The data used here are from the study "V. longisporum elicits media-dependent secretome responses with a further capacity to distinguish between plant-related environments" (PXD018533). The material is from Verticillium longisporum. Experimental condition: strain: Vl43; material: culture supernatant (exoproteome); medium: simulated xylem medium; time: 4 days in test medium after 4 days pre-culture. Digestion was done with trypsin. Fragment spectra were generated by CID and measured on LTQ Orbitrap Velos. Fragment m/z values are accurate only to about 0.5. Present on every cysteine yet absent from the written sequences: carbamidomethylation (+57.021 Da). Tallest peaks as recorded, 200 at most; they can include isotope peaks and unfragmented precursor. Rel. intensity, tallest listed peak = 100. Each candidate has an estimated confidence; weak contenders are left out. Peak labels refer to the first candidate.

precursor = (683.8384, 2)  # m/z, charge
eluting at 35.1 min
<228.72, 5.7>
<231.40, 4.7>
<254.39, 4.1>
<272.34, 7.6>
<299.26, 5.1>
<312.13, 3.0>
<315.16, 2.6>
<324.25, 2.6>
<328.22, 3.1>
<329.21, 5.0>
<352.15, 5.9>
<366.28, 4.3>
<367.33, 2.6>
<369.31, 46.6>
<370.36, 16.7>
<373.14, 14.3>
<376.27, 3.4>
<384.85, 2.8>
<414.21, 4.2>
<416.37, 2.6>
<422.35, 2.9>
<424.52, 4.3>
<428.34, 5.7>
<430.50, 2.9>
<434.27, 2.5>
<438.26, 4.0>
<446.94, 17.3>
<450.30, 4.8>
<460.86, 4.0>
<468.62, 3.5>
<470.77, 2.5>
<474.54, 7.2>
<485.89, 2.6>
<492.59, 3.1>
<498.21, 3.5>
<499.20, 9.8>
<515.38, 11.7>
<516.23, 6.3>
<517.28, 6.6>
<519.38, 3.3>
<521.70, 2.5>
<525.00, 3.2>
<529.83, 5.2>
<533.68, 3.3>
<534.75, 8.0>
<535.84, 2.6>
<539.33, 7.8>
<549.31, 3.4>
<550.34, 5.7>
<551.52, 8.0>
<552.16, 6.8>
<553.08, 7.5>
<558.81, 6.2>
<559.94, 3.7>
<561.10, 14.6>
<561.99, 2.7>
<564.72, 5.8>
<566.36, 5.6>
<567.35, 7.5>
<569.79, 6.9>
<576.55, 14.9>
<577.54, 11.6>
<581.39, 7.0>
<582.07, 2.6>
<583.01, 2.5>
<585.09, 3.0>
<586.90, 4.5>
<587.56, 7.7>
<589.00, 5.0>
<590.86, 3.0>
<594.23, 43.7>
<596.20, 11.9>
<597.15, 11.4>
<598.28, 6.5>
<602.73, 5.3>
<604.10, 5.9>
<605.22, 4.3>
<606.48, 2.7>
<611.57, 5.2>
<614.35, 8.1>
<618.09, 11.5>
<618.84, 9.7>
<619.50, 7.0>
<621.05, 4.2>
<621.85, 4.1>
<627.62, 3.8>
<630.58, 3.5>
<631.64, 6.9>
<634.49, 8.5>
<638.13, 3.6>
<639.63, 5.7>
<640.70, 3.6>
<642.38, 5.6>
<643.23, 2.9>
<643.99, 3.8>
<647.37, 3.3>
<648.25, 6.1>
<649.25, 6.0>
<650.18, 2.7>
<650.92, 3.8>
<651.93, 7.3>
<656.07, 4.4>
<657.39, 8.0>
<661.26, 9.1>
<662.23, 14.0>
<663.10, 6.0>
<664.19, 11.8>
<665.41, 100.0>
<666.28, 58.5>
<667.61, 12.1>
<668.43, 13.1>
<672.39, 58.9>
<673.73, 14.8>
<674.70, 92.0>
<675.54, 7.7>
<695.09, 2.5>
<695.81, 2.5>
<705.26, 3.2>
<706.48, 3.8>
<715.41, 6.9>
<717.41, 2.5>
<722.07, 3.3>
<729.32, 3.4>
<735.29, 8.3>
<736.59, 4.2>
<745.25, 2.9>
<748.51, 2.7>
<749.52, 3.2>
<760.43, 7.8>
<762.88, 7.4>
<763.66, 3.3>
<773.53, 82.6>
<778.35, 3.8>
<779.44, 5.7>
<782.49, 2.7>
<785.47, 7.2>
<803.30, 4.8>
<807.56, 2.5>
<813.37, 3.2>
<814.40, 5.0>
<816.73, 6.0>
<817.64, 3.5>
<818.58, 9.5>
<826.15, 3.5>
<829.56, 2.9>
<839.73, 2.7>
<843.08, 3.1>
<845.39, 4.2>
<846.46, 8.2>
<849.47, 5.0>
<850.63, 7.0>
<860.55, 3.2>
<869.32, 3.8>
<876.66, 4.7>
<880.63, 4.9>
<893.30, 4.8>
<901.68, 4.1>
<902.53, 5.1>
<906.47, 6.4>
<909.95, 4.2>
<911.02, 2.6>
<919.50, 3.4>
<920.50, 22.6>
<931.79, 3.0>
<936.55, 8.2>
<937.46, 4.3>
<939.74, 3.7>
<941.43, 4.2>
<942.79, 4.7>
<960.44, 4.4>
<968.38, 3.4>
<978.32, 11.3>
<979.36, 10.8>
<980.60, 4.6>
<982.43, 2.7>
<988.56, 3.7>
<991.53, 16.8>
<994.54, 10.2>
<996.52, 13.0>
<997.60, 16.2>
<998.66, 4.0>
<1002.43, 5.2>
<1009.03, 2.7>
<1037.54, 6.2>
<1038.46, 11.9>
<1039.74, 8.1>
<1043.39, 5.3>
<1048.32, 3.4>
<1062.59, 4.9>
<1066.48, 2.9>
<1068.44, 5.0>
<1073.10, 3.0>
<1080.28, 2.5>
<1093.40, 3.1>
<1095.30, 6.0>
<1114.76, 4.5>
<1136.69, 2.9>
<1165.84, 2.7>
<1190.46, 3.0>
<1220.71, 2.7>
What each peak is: 373.14 = y3 +TPR | 672.39 = y6 +PTT | 773.53 = y7 +T | 920.50 = y8 +F | 991.53 = y9 +A | 594.23 = b5 | 994.54 = b9 | 674.70 = parent-H2O(2+)
Peptide matches:
* DLM(+15.99)AFTPTTTPR, probability 99%
PTMs: oxidation on M3 | Calculated mass: 1365.6599 Da | Bonds covered: 5 of 11 | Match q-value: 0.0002 | Measured neutral mass: 1365.662 Da | Order not shown by the fragments: D1-M3, P7-T9, T10-R12